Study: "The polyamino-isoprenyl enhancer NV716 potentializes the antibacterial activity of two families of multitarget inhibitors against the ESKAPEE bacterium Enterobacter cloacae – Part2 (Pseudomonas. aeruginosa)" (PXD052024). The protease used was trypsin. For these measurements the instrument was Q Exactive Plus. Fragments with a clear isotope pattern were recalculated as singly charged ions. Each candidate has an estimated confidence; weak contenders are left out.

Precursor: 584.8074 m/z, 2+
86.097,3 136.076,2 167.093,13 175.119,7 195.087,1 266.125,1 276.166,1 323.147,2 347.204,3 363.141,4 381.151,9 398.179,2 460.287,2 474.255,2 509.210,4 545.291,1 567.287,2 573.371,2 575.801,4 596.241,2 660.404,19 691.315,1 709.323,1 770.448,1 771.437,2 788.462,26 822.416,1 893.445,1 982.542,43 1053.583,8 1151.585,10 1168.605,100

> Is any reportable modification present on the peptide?
Yes, it is modified: carbamidomethylation on H3.

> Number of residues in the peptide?
Residue count: 10.

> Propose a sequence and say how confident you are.
DAH[Carbamidomethyl]QSLLATR, probable, 85% / something else, outside chance, 15%

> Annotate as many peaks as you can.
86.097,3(imm. L/I) 136.076,2(unassigned) 167.093,13(unassigned) 175.119,7(y(1)) 195.087,1(unassigned) 266.125,1(internal AH[Carbamidomethyl]) 276.166,1(y(2)) 323.147,2(internal H[Carbamidomethyl]Q) 347.204,3(y(3)) 363.141,4(b(3)-H2O) 381.151,9(b(3)) 398.179,2(unassigned) 460.287,2(y(4)) 474.255,2(unassigned) 509.210,4(b(4)) 545.291,1(unassigned) 567.287,2(unassigned) 573.371,2(y(5)) 575.801,4(p-H2O++) 596.241,2(b(5)) 660.404,19(y(6)) 691.315,1(b(6)-H2O) 709.323,1(b(6)) 770.448,1(y(7)-H2O) 771.437,2(y(7)-NH3) 788.462,26(y(7)) 822.416,1(b(7)) 893.445,1(b(8)) 982.542,43(y(8)) 1053.583,8(y(9)) 1151.585,10(unassigned) 1168.605,100(p)

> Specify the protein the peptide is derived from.
2-oxoglutarate carboxylase large subunit (cfiA, A0A072ZGL4), residues 19 to 28 (other genes whose proteins hold it: 3).

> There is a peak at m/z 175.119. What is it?
Peak m/z 175.119 -> y(1): the last residue (R), charge 1+.

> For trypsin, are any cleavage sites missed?
No, none.